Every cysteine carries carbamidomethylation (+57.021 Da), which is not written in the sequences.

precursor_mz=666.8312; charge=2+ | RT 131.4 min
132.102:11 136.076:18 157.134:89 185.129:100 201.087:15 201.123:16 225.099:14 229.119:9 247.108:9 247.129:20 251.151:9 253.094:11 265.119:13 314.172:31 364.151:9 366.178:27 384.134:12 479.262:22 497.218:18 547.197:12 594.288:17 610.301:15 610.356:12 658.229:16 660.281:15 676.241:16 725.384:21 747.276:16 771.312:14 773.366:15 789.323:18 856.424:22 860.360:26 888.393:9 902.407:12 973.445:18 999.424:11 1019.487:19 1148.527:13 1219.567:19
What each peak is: 132.102 is y(1) +I; 247.129 is y(2) +D; 610.356 is y(5) +HLI; 725.384 is y(6) +N[Deamidated]; 856.424 is y(7) +M; 1019.487 is y(8) +Y; 1148.527 is y(9) +E; 1219.567 is y(10) +A; 185.129 is b(2) +IA; 314.172 is b(3) +E; 860.360 is b(7); 973.445 is b(8) +L; 229.119 is y(2)-H2O; 157.134 is a(2); 201.087 is int. AE; 225.099 is int. N[Deamidated]H-CO; 251.151 is int. HL; 253.094 is int. N[Deamidated]H; 364.151 is int. AEY; 366.178 is int. N[Deamidated]HL; 384.134 is int. MN[Deamidated]H; 479.262 is int. N[Deamidated]HLI; 497.218 is int. MN[Deamidated]HL; 547.197 is int. YMN[Deamidated]H; 136.076 is immonium Y
Top hit: IAEYMN[Deamidated]HLIDI
Reliability: 0.99
Other contenders: nothing close
Monoisotopic mass: 1331.6431 Da
Error: +3.5 ppm
Cleavages seen: 10 of 10

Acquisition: The biological source of the sample is Homo sapiens. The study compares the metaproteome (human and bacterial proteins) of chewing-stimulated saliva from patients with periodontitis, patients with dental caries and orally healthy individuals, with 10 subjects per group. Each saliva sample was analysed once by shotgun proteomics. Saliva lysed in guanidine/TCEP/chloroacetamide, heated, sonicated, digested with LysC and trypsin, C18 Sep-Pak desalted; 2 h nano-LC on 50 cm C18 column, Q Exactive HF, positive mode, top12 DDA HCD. The sample: material: stimulated saliva; extract: LysC and trypsin digest; method: nano-LC C18 reversed phase, Q Exactive HF, top12 DDA HCD. How were the ions fragmented? By HCD.